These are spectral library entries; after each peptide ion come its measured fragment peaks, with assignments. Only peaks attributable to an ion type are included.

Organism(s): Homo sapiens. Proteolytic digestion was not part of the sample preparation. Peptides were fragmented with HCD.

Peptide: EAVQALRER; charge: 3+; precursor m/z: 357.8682
112.087|7 "imm R-NH3"
173.092|14 "a2"
175.119|56 "y1"
183.076|16 "b2-H2O"
286.151|8 "y2-H2O"
287.178|11 "y4(2+)"
304.161|30 "y2"
322.696|79 "y5(2+)"
377.721|19 "y6-H2O(2+)"
378.212|95 "y6-NH3(2+)"
386.725|100 "y6(2+)"
436.260|62 "y7(2+)"
443.232|21 "y3-NH3"
471.778|11 "y8(2+)"
556.322|24 "y4-NH3"
627.359|14 "y5-NH3"
755.415|10 "y6-NH3"
How sure: 0.99

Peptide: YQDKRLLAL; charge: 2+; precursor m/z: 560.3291
136.076|100 "imm Y"
203.140|12 "y2"
292.129|20 "b2"
407.156|9 "b3"
459.264|10 "b7(2+)"
469.797|9 "y8-H2O(2+)"
470.292|17 "y8-NH3(2+)"
478.799|19 "y8(2+)"
494.780|10 "b8(2+)"
713.506|36 "y6"
828.534|72 "y7"
900.504|10 "b7-NH3"
917.512|13 "b7"
956.592|14 "y8"
988.557|12 "b8"
How sure: 0.99

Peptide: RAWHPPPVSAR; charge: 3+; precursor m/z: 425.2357
110.072|19 "imm H"
112.086|4 "imm R-NH3"
158.092|4 "y1-NH3"
167.118|7 "internal-PP-CO"
169.134|4 "internal-PV-CO"
175.120|14 "y1"
195.112|5 "internal-PP"
197.128|5 "internal-PV"
235.119|5 "internal-HP"
265.158|10 "y5(2+)"
276.145|13 "b4(2+)"
313.685|61 "y6(2+)"
316.163|4 "y3-NH3"
333.188|10 "y3"
362.211|32 "y7(2+)"
386.233|4 "a3"
414.224|7 "b3"
432.259|8 "y4"
471.258|3 "b8(2+)"
506.261|9 "b9-NH3(2+)"
523.288|47 "a4"
529.310|74 "y5"
534.259|5 "b4-NH3"
551.284|100 "b4"
626.363|68 "y6"
723.415|19 "y7"
How sure: 0.99